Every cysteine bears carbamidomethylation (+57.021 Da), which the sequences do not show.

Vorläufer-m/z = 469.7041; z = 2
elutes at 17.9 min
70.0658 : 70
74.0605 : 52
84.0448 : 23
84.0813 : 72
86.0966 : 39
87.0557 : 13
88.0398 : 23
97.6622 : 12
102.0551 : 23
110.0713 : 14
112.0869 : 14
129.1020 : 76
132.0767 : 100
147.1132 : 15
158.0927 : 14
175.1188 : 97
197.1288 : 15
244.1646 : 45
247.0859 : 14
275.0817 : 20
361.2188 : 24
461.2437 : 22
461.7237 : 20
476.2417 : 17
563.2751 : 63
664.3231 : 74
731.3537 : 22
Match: NCTSDSVR (confidence 99%)
Modified residues: only the fixed ones; Chemical formula: C34H59N13O16S; Precursor mass error: +1.4 ppm; Bonds covered: 5 of 7; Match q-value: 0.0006; Organism: Homo sapiens; Precursor neutral mass: 937.394 Da
Fragment annotation: y1 175.1188; y3 361.2188; y4 476.2417; y5 563.2751; y6 664.3231; b2 275.0817; y1-NH3 158.0927; a1 87.0557; a2 247.0859; imm. T 74.0605; imm. D 88.0398; imm. R-NH3 112.0869

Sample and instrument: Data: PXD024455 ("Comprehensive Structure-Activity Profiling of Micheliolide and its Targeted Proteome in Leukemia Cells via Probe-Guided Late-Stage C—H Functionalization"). Taxonomy: Homo sapiens. Sample conditions: strain: M9-ENL1; material: cell lysate; extract: neutravidin pull-down with biotinylated micheliolide probe. Enzymatic digestion was performed using trypsin. How were the spectra acquired? On Q Exactive Plus, using HCD.